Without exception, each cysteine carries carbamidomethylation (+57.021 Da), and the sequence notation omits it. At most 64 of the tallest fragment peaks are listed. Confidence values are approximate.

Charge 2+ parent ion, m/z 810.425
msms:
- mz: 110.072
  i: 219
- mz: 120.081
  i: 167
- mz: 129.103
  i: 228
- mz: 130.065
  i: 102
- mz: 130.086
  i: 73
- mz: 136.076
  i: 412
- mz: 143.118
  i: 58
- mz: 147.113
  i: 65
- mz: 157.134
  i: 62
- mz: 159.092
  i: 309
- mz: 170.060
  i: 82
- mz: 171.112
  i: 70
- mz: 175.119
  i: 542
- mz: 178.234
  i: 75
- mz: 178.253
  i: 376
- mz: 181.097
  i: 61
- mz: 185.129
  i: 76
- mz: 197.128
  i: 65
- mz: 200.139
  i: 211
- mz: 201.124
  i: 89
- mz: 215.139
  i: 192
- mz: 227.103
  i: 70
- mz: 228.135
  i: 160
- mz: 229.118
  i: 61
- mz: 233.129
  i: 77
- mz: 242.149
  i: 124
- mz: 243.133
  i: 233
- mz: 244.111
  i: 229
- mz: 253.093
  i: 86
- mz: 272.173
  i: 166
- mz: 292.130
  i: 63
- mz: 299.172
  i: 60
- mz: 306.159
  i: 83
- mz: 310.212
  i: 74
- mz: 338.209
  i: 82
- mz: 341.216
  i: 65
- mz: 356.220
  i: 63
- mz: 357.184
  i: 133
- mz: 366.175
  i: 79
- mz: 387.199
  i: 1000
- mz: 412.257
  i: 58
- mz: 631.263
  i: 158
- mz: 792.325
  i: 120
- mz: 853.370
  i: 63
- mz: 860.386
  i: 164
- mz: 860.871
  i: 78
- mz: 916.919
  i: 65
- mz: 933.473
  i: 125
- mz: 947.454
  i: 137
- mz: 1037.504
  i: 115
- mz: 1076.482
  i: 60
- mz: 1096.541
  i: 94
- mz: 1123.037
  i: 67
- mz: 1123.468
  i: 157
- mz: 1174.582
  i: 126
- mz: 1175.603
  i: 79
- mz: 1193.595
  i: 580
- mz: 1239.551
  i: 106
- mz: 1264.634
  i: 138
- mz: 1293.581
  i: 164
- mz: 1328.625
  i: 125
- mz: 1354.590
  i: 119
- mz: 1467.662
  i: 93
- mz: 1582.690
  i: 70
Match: ELLAPYSWSEGVLR
Confidence: high, 90%
PTMs: none | Theoretical neutral mass: 1618.8355 Da | Matched intensity: 29% | Backbone bonds with an ion: 6 of 13 | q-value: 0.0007 | Observed mass: 1618.835 Da | Stretches of unproven order: E1-L2, S7-L13
Annotated peaks: 136.076 (imm Y), 159.092 (imm W), 175.119 (y1), 215.139 (a2), 243.133 (b2), 338.209 (b3-H2O), 356.220 (b3), 933.473 (y8), 1096.541 (y9), 1193.595 (y10), 1264.634 (y11)
Probable co-eluting peptide: WGLAGLLHDIDYESTKEDPDR, charge 3, m/z 810.72; its peaks: 387.199 (y3), 631.263 (y5), 1076.482 (y9), 1239.551 (y10), 1467.662 (y12), 1582.690 (y13)

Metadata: Sample species: Moorella thermoacetica ATCC 39073. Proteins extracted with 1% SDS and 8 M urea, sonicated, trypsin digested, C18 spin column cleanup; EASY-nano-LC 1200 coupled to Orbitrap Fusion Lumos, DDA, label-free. Conditions of this sample: strain: ATCC 39073. Proteolytic enzyme: trypsin. Mass spectrometer: Orbitrap Fusion Lumos. Fragmentation method: HCD.